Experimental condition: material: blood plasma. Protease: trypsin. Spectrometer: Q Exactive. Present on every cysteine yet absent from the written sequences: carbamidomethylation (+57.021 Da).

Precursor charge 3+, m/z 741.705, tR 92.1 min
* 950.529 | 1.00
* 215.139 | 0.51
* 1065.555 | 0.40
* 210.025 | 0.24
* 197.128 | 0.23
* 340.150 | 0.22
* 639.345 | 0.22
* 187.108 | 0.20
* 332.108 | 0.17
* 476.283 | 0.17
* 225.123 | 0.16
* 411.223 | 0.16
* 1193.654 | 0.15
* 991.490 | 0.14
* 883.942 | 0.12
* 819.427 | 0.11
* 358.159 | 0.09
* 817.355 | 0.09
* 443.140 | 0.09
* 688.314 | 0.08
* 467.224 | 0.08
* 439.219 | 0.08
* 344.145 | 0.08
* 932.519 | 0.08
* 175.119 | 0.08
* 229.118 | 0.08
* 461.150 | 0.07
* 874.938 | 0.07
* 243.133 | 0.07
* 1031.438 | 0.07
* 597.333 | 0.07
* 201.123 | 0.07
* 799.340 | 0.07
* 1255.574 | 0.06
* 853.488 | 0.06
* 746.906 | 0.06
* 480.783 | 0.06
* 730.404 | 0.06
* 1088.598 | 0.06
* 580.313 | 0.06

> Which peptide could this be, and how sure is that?
EIDVESEDLKDPLTYSITR
How sure: firm

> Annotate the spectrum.
175.119 is y1; 476.283 is y4; 639.345 is y5; 853.488 is y7; 950.529 is y8; 1065.555 is y9; 1193.654 is y10; 597.333 is y10^2+; 819.427 is y14^2+; 883.942 is y15^2+; 243.133 is b2; 358.159 is b3; 932.519 is y8-18; 874.938 is y15-18^2+; 225.123 is b2-18; 340.150 is b3-18; 439.219 is b4-18; 1255.574 is b11-18; 215.139 is a2; 201.123 is int(SI); 229.118 is int(ID); 332.108 is int(SED); 344.145 is int(DVE); 461.150 is int(ESED)

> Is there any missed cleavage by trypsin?
The enzyme failed to cut after K10, giving a count of 1.

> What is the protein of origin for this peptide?
Kininogen (LOC106584303, A0A1S3PBB7), residues 153 to 171.

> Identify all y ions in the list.
y1, y4, y5, y7, y8, y9, y10, y14 and y15.

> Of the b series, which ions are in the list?
b2 and b3.